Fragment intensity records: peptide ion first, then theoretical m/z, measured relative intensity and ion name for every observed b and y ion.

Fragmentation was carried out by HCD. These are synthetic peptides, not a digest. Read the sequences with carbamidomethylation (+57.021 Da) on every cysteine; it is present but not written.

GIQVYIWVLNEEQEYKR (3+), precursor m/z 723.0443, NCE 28
<pre>
171.113; 34 (b2)
175.119; 16 (y1)
299.171; 74 (b3)
303.214; 2 (y2)
398.240; 18 (b4)
466.277; 7 (y3)
548.257; 4 (y8^2)
561.303; 8 (b5)
595.320; 6 (y4)
604.799; 18 (y9^2)
654.333; 31 (y10^2)
747.373; 95 (y11^2)
803.915; 50 (y12^2)
852.421; 14 (y6)
885.446; 100 (y13^2)
934.981; 66 (y14^2)
981.464; 13 (y7)
999.010; 44 (y15^2)
1095.506; 27 (y8)
1208.591; 33 (y9)
1307.659; 17 (y10)
1493.738; 10 (y11)
</pre>

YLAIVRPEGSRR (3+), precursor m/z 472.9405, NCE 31
<pre>
175.119; 18 (y1)
238.140; 3 (y4^2)
277.155; 11 (b2)
348.192; 4 (b3)
429.239; 1 (y7^2)
475.274; 1 (y4)
478.773; 9 (y8^2)
535.315; 16 (y9^2)
570.833; 100 (y10^2)
627.375; 24 (y11^2)
701.369; 2 (y6)
</pre>

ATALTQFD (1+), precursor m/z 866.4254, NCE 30
<pre>
134.045; 59 (y1)
173.092; 37 (b2)
244.129; 93 (b3)
281.113; 67 (y2)
357.213; 100 (b4)
409.172; 48 (y3)
458.261; 93 (b5)
510.219; 44 (y4)
586.320; 37 (b6)
733.388; 30 (b7)
</pre>

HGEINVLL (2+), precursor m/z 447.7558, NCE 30
<pre>
132.102; 16 (y1)
195.088; 4 (b2)
245.186; 12 (y2)
276.132; 8 (b5^2)
324.130; 7 (b3)
325.666; 2 (b6^2)
437.214; 12 (b4)
551.257; 69 (b5)
650.326; 100 (b6)
763.410; 9 (b7)
</pre>

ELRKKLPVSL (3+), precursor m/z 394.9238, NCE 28
<pre>
132.102; 100 (y1)
219.134; 88 (y2)
243.134; 5 (b2)
318.202; 1 (y3)
328.216; 2 (b5^2)
384.758; 14 (b6^2)
399.235; 3 (b3)
433.285; 17 (b7^2)
470.819; 2 (y8^2)
482.819; 90 (b8^2)
526.335; 89 (b9^2)
527.330; 13 (b4)
528.339; 1 (y5)
655.425; 11 (b5)
656.434; 3 (y6)
768.509; 25 (b6)
</pre>

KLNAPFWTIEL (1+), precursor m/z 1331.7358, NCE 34
<pre>
242.186; 6 (b2)
261.145; 6 (y2)
356.229; 16 (b3)
374.229; 7 (y3)
427.266; 86 (b4)
524.319; 18 (b5)
661.356; 17 (y5)
671.388; 81 (b6)
857.467; 100 (b7)
905.477; 62 (y7)
958.515; 85 (b8)
976.514; 21 (y8)
1071.599; 69 (b9)
1200.641; 45 (b10)
</pre>

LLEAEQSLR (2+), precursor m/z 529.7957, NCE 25
<pre>
175.119; 6 (y1)
227.175; 91 (b2)
288.203; 4 (y2)
316.672; 1 (y5^2)
356.218; 18 (b3)
375.235; 14 (y3)
416.712; 7 (y7^2)
427.255; 5 (b4)
473.254; 15 (y8^2)
503.294; 15 (y4)
556.298; 2 (b5)
632.336; 18 (y5)
703.373; 41 (y6)
832.416; 100 (y7)
945.500; 10 (y8)
</pre>

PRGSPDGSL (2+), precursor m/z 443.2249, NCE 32
<pre>
132.102; 75 (y1)
199.611; 2 (b4^2)
219.134; 36 (y2)
248.137; 3 (b5^2)
254.161; 12 (b2)
276.155; 2 (y3)
305.651; 19 (b6^2)
334.162; 16 (b7^2)
377.678; 9 (b8^2)
398.215; 40 (b4)
488.235; 3 (y5)
495.267; 2 (b5)
610.294; 68 (b6)
667.316; 100 (b7)
754.348; 48 (b8)
788.390; 1 (y8)
</pre>

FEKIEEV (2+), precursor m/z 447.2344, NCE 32
<pre>
118.086; 100 (y1)
247.129; 12 (y2)
277.118; 36 (b2)
324.174; 3 (b5^2)
376.171; 5 (y3)
388.695; 6 (b6^2)
405.213; 19 (b3)
489.255; 7 (y4)
518.297; 37 (b4)
617.350; 60 (y5)
647.340; 39 (b5)
746.393; 35 (y6)
776.383; 25 (b6)
</pre>

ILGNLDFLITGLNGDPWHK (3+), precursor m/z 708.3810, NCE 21
<pre>
147.113; 2 (y1)
227.175; 30 (b2)
284.156; 2 (y4^2)
284.197; 2 (b3)
398.240; 3 (b4)
427.201; 2 (y7^2)
511.324; 1 (b5)
512.254; 2 (y9^2)
562.778; 4 (y10^2)
567.304; 5 (y4)
619.320; 2 (y11^2)
626.351; 1 (b6)
675.862; 2 (y12^2)
739.352; 2 (y6)
749.396; 3 (y13^2)
773.419; 1 (b7)
806.910; 10 (y14^2)
853.395; 4 (y7)
863.452; 6 (y15^2)
886.503; 3 (b8)
948.984; 100 (y17^2)
999.587; 1 (b9)
1005.526; 18 (y18^2)
1023.501; 3 (y9)
1124.548; 4 (y10)
1157.656; 1 (b11)
1237.632; 1 (y11)
</pre>

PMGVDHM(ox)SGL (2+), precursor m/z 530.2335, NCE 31
<pre>
132.102; 13 (y1)
189.123; 9 (y2)
229.101; 52 (b2)
276.155; 5 (y3)
286.122; 17 (b3)
319.142; 27 (b6^2)
385.190; 5 (b4)
392.659; 35 (b7^2)
423.191; 10 (y4)
436.175; 16 (b8^2)
464.686; 15 (b9^2)
481.707; 3 (y9^2)
500.217; 15 (b5)
560.250; 22 (y5)
637.276; 27 (b6)
675.277; 22 (y6)
784.312; 6 (b7)
831.367; 100 (y8)
871.344; 5 (b8)
928.365; 5 (b9)
962.407; 83 (y9)
</pre>

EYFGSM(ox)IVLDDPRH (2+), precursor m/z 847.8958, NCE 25
<pre>
156.077; 16 (y1)
293.113; 15 (b2)
409.231; 100 (y3)
440.182; 2 (b3)
524.258; 18 (y4)
628.309; 6 (y11^2)
639.284; 17 (y5)
701.843; 43 (y12^2)
731.271; 7 (b6)
752.369; 36 (y6)
783.375; 8 (y13^2)
844.355; 13 (b7)
851.437; 30 (y7)
943.423; 12 (b8)
964.521; 14 (y8)
1056.507; 4 (b9)
1111.556; 8 (y9)
1171.534; 6 (b10)
1198.589; 8 (y10)
1255.610; 16 (y11)
1286.561; 12 (b11)
1402.678; 4 (y12)
1539.715; 5 (b13)
</pre>

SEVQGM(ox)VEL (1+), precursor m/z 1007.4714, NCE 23
<pre>
217.082; 3 (b2)
316.150; 5 (b3)
360.213; 4 (y3)
444.209; 8 (b4)
501.230; 6 (b5)
507.248; 9 (y4)
564.270; 28 (y5)
648.266; 52 (b6)
692.328; 36 (y6)
747.334; 100 (b7)
791.397; 29 (y7)
876.377; 72 (b8)
</pre>

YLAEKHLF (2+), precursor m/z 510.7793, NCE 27
<pre>
166.086; 24 (y1)
277.155; 35 (b2)
279.170; 11 (y2)
348.192; 5 (b3)
371.698; 4 (b6^2)
372.706; 9 (y6^2)
416.229; 16 (y3)
428.240; 11 (b7^2)
429.248; 20 (y7^2)
477.234; 2 (b4)
544.324; 9 (y4)
605.329; 3 (b5)
673.367; 13 (y5)
742.388; 9 (b6)
744.404; 100 (y6)
855.472; 5 (b7)
857.488; 16 (y7)
</pre>